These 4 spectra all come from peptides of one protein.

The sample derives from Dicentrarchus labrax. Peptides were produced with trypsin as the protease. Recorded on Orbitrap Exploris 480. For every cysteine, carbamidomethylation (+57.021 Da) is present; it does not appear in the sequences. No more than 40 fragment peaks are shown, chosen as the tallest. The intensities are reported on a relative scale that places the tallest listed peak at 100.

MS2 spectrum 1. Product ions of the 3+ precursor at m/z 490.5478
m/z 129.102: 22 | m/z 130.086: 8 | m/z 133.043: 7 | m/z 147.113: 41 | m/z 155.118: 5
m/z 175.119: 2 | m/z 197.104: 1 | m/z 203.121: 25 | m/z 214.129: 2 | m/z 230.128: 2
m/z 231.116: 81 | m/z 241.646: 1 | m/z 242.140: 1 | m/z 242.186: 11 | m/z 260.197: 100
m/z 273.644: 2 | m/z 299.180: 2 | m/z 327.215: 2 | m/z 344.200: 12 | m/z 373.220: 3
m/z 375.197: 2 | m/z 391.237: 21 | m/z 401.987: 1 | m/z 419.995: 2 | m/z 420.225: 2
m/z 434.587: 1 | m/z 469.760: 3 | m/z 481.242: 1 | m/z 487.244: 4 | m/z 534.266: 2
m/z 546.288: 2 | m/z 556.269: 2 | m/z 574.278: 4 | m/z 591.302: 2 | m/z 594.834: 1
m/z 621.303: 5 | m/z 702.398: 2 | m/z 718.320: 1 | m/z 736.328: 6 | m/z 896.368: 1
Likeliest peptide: GRLCSCDSNCIK
Estimated probability: 99%
Peak labels: 260.20 -> y2, 147.11 -> y1, 129.10 -> y1-H2O, 242.19 -> y2-H2O, 130.09 -> y1-NH3, 133.04 -> imm(C(cam)), 736.33 -> y6, 621.30 -> y5, 487.24 -> b4, 574.28 -> b5, 534.27 -> y4, 420.23 -> y3, 214.13 -> b2, 556.27 -> b5-H2O, 327.22 -> b3, 197.10 -> b2-NH3, 718.32 -> y6-H2O, 896.37 -> y7

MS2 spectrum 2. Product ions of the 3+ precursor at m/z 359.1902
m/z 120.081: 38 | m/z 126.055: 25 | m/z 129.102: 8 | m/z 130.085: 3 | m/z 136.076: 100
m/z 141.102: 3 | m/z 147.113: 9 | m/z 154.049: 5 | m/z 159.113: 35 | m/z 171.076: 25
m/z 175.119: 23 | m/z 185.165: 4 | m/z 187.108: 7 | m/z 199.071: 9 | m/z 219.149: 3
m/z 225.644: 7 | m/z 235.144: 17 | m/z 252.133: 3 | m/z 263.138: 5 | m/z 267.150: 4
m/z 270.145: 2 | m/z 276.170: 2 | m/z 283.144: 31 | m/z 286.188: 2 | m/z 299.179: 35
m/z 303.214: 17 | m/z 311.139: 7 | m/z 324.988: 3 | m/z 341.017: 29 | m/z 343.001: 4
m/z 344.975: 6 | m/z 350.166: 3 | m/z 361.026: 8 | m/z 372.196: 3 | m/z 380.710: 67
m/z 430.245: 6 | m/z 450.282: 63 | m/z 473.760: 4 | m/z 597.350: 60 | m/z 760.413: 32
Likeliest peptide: ESVYFFKR
Estimated probability: 99%
Peak labels: 136.08 -> imm(Y), 380.71 -> y5++, 450.28 -> y3, 597.35 -> y4, 120.08 -> imm(F), 159.11 -> internal-SV-CO, 299.18 -> y4++, 760.41 -> y5, 283.14 -> internal-YF-CO, 175.12 -> y1, 235.14 -> internal-VY-CO, 303.21 -> y2, 199.07 -> b2-H2O, 225.64 -> y3++, 311.14 -> internal-YF, 187.11 -> internal-SV, 430.25 -> y6++, 263.14 -> internal-VY, 473.76 -> y7++, 372.20 -> y5-NH3++, 276.17 -> internal-FK, 286.19 -> y2-NH3

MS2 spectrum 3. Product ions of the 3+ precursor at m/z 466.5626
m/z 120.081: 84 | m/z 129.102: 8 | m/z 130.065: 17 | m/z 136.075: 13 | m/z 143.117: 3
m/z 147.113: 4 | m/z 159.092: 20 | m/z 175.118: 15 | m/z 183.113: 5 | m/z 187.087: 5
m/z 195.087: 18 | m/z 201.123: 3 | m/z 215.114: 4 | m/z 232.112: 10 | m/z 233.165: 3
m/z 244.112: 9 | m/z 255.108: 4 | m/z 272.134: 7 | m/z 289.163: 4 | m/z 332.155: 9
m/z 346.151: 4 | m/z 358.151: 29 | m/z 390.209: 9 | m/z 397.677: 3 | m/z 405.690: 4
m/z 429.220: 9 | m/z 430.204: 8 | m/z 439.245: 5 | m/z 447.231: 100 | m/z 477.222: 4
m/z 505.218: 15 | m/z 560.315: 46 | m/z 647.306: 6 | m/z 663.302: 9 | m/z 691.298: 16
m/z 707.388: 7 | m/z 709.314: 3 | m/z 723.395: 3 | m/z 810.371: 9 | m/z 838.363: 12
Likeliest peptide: GHYFWFLGTNR
Estimated probability: 99%
Peak labels: 447.23 -> y4, 120.08 -> imm(F), 560.32 -> y5, 358.15 -> b3, 159.09 -> imm(W), 195.09 -> b2, 691.30 -> b5, 175.12 -> y1, 505.22 -> b4, 136.08 -> imm(Y), 838.36 -> b6, 429.22 -> y4-H2O, 663.30 -> a5, 390.21 -> y3, 810.37 -> a6, 430.20 -> y4-NH3, 272.13 -> y2-NH3, 707.39 -> y6, 346.15 -> b5++, 477.22 -> a4, 215.11 -> y4-H2O++, 289.16 -> y2

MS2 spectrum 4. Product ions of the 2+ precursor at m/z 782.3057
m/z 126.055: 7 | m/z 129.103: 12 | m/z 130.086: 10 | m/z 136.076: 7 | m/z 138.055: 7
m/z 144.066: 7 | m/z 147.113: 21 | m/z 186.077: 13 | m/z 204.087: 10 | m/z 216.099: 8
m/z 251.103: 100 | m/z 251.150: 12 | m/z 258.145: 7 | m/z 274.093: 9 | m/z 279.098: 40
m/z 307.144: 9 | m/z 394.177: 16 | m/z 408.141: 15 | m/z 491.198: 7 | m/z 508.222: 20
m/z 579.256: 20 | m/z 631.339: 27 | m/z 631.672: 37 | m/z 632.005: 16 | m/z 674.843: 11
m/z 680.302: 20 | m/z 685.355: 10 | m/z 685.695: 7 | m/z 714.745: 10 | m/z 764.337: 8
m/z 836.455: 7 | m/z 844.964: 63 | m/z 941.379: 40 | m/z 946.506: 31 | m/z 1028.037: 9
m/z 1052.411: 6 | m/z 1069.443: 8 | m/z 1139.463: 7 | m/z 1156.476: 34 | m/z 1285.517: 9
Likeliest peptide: DYESQCTTANSCK
Estimated probability: 99%
Peak labels: 251.10 -> a2, 941.38 -> y8, 279.10 -> b2, 1156.48 -> y10, 147.11 -> y1, 579.26 -> y5, 680.30 -> y6, 508.22 -> y4, 394.18 -> y3, 408.14 -> b3, 129.10 -> y1-H2O, 130.09 -> y1-NH3, 307.14 -> y2, 1285.52 -> y11, 216.10 -> internal-SQ, 1069.44 -> y9, 136.08 -> imm(Y), 491.20 -> y4-NH3, 1052.41 -> y9-NH3

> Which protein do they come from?
Proteoglycan 4b (prg4b, A0A8C4IS11).

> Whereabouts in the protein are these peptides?
DYESQCTTANSCK (54-66), GRLCSCDSNCIK (76-87), GHYFWFLGTNR (525-535), ESVYFFKR (615-622).

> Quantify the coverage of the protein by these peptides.
44 of its 737 residues (6%).